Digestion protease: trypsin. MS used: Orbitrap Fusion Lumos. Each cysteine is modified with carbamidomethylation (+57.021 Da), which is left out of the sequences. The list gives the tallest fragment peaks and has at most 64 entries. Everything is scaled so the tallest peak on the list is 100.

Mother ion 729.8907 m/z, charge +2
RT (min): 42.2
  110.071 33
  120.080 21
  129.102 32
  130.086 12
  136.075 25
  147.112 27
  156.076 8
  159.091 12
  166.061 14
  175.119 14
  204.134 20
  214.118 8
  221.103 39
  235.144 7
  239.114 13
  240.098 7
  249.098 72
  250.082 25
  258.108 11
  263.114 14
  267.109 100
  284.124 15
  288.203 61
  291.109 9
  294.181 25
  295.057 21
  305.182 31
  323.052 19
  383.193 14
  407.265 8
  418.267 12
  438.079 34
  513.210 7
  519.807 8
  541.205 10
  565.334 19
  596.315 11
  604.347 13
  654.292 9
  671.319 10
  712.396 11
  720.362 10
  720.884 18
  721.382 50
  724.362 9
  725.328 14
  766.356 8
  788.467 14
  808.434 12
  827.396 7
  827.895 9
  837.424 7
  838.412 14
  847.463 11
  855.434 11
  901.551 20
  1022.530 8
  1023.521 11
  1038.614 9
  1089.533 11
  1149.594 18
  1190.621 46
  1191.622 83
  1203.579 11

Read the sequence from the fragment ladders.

Taking the precursor at m/z 729.8907 with its charge of 2+, we get a neutral mass of 1457.767 Da.

We read the y series from the C-terminus, starting from water plus a proton (19.018):
y1 147.112: +128.094 = K
y2 204.134: +57.022 = G
y3 305.182: +101.048 = T
y4 418.267: +113.085 = L/I
y5 604.347: +186.080 = W
y7 788.467: +184.120 = perhaps A + L/I (order unknown)
y8 901.551: +113.084 = L/I
y9 1038.614: +137.063 = H
From the last y ion to the intact peptide (MH+): 420.16 = a stretch of undetermined residues

The b ladder begins at 1.007 (a proton) and is read from the N-terminus:
b2 258.108: +257.101 = perhaps A + W, or C(+57.02) + P, or E + Q (order unknown)
b? 671.319: +413.211 = a stretch of undetermined residues
b? 855.434: +184.115 = perhaps A + L/I (order unknown)

Given the precursor mass, the b ion at 258.108 and the y ion at 1038.614 break bonds that are 163.06 apart: Y

Reading, N- to C-terminus: [257.101]YHL[184.115]WLTGK (unresolved stretches are given as masses). L stands for leucine or isoleucine, which have the same mass.

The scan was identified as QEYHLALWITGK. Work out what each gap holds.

The gap of 257.101 is QE, calculated 257.101.
The gap of 184.115 is AL, calculated 184.121.
Total: 1457.767 Da calculated, 1457.767 Da from the precursor.

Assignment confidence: confident
Marked peaks: 110.07 [immonium H], 129.10 [y1-H2O+], 130.09 [y1-NH3+], 136.08 [immonium Y], 147.11 [y1+], 159.09 [immonium W], 204.13 [y2+], 240.10 [b2-H2O+], 258.11 [b2+], 305.18 [y3+], 418.27 [y4+], 519.81 [y9++], 541.21 [b4-NH3+], 604.35 [y5+], 654.29 [b5-NH3+], 671.32 [b5+], 720.88 [parent-H2O++], 721.38 [parent-NH3++], 725.33 [b6-NH3+], 788.47 [y7+], 837.42 [b7-H2O+], 838.41 [b7-NH3+], 855.43 [b7+], 901.55 [y8+], 1038.61 [y9+]